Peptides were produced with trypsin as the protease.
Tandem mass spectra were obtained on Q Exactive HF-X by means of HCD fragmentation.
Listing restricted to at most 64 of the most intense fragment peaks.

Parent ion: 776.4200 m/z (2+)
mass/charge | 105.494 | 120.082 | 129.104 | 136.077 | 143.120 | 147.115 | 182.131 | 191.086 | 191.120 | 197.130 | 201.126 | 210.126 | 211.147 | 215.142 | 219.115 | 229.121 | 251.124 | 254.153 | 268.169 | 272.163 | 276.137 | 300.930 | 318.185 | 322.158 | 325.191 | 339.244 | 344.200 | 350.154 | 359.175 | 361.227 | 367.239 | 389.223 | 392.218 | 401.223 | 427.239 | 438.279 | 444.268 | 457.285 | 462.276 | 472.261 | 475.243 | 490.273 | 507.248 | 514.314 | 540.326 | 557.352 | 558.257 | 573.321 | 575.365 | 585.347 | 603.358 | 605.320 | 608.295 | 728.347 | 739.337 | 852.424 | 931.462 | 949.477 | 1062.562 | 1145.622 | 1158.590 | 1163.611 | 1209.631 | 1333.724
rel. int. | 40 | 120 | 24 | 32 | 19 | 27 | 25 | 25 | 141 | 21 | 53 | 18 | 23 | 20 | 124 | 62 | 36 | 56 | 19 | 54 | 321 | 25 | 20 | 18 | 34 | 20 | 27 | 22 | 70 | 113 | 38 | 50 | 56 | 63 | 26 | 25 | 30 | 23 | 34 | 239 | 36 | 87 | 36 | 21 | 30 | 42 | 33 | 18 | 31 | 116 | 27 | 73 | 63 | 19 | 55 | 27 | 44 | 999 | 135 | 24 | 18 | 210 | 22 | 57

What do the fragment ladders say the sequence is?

With m/z 776.4200 and charge 2+, the precursor has a neutral mass of 1550.825 Da.

Take water plus a proton (19.018) as the start and read the y series from the C-terminus:
y1 147.115: +128.097 = K
y? 392.218: +245.103 = a gap (could be M + N, in either order)
y? 507.248: +115.030 = D
y? 608.295: +101.047 = T
y? 739.337: +131.042 = M
y? 852.424: +113.087 = L/I
y? 949.477: +97.053 = P
y? 1062.562: +113.085 = L/I
y? 1163.611: +101.049 = T
y? 1333.724: +170.113 = a gap (could be A + V, or G + L/I, in either order)
Mass difference, last y ion to MH+: 218.11 = a gap (could be A + F, in either order)

b ladder from the N-terminus, baseline proton = 1.007:
b2 219.115: +218.108 = a gap (could be A + F, in either order)
b3 276.137: +57.022 = G
b4 389.223: +113.086 = L/I
b5 490.273: +101.050 = T
b6 603.358: +113.085 = L/I

The steps fix (218.108 Da)GLTLPLMTD(245.103 Da)K, where a mass stands for residues that they leave open. Read L as L or I.

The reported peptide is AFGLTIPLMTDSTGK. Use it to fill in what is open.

218.108: AF, 218.106 by calculation
245.103: STG, 245.101 by calculation
Its calculated mass is 1550.801 Da, and the precursor gives 1550.825.

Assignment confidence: very strong
Peaks accounted for: 120.08 F immonium, 129.10 y1-H2O, 147.12 y1, 191.12 a2, 197.13 int LT-H2O, 211.15 int IP, 215.14 int LT, 219.12 b2, 254.15 int GLT-H2O, 272.16 int GLT, 276.14 b3, 318.19 int FGL, 361.23 a4, 389.22 b4, 392.22 y4, 462.28 a5, 472.26 b5-H2O, 475.24 y9^2+, 490.27 b5, 507.25 y5, 575.37 a6, 585.35 b6-H2O, 603.36 b6, 608.30 y6, 739.34 y7, 852.42 y8, 931.46 y9-H2O, 949.48 y9, 1062.56 y10, 1163.61 y11, 1333.72 y13